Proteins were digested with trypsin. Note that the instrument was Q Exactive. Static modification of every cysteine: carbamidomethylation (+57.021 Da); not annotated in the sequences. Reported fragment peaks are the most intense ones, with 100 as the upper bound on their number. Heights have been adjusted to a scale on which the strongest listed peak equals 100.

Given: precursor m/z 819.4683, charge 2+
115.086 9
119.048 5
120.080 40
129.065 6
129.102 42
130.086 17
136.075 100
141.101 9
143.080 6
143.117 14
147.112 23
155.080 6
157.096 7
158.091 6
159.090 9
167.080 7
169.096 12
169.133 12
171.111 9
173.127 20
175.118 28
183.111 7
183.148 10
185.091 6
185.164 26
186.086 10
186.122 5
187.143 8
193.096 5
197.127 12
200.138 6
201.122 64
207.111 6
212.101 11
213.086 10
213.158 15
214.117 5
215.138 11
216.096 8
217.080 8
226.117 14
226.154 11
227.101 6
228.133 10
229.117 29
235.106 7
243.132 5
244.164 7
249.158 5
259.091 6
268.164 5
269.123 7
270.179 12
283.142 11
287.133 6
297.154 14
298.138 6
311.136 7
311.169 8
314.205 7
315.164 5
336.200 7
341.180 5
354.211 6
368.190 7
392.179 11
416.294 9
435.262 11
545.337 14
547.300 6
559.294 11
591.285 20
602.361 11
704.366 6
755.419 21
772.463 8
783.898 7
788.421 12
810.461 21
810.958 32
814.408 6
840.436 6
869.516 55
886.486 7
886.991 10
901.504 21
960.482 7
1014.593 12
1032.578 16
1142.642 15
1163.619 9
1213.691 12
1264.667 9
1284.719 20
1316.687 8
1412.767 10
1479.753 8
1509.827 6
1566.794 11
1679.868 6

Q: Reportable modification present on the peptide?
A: No modifications to list.

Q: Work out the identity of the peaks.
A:
y_1	175.12
y_5	545.34
y_7	788.42
y_8	901.50
y_9	1014.59
y_10	1142.64
y_11	1213.69
y_12	1284.72
y_13	1412.77
y_14	1509.83
y_14(2+)	755.42
b_2	226.15
b_3	354.21
b_10(2+)	547.30
y_1-NH3	158.09
b_3-H2O	336.20
prec-H2O(2+)	810.46
prec-NH3(2+)	810.96
int. PQA	297.15
int. PQAA	368.19

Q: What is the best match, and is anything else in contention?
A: KPQAAQILQDVLSAR
Probability: 99%

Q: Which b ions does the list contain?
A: b2, b3 and b10.

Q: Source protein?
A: Cysteine--tRNA ligase, cytoplasmic (CARS1, A0A671X7Q2), residues 206 to 220.